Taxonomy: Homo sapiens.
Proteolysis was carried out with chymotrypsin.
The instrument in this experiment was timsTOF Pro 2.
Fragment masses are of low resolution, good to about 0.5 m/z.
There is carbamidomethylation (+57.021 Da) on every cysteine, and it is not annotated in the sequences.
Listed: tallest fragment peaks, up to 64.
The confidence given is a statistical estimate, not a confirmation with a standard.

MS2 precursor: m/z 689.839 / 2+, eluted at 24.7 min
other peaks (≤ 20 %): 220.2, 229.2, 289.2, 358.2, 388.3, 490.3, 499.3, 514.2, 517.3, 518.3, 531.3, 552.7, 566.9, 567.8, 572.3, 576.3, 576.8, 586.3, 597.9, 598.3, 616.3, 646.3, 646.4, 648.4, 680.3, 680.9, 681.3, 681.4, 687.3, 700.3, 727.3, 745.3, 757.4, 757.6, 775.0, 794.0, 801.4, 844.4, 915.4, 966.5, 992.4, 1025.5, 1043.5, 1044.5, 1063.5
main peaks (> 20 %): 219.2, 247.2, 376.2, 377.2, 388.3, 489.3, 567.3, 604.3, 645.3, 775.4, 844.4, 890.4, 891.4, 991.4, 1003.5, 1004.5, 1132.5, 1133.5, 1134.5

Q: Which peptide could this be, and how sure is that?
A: FVELDEEEVKAA
Probability correct: 0.99

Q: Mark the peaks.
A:
289.2 y3
388.3 y4
517.3 y5
646.4 y6
775.4 y7
890.4 y8
1003.5 y9
1132.5 y10
566.9 y10++
616.3 y11++
247.2 b2
376.2 b3
489.3 b4
604.3 b5
991.4 b8
645.3 b11++
499.3 y5-H2O
757.4 y7-H2O
229.2 b2-H2O
358.2 b3-H2O
586.3 b5-H2O
844.4 b7-H2O
219.2 a2
576.3 a5
680.9 precursor-H2O++
377.2 b3 M+1
490.3 b4 M+1
891.4 y8 M+1
992.4 b8 M+1
1004.5 y9 M+1
1133.5 y10 M+1